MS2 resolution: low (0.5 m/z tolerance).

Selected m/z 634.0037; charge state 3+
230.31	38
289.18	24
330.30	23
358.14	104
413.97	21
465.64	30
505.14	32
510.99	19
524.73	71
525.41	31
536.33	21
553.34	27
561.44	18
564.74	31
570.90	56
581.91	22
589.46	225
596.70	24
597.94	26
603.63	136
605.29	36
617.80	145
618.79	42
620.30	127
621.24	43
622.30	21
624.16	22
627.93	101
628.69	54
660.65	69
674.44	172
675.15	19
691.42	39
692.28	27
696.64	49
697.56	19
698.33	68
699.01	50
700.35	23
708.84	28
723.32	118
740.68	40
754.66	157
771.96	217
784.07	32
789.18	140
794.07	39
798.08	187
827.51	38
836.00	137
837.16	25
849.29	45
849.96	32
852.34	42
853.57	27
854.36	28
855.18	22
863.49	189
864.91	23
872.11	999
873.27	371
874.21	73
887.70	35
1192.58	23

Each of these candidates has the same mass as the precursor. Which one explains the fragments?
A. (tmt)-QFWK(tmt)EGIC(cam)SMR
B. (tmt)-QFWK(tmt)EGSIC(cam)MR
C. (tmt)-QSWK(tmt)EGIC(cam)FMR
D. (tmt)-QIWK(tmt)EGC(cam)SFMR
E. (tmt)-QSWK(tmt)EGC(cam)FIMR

The answer is A, (tmt)-QFWK(tmt)EGIC(cam)SMR. Matched ions (b and y): 16 for A, 13 for B, 4 for C, 6 for D and 4 for E.

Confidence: 99%
Marked peaks: y_2-NH3 289.18; a_1 330.30; b_1 358.14; y_4 553.34; b_5^2 589.46; y_8^2 605.29; b_6^2 617.80; parent-H2O^3 627.93; b_7^2 or b_3-NH3 674.44; b_3 691.42; y_9^2 698.33; y_6 723.32; b_8^2 754.66; y_10^2 771.96; b_9-H2O^2 789.18; b_9^2 798.08; y_7 852.34; b_10^2 863.49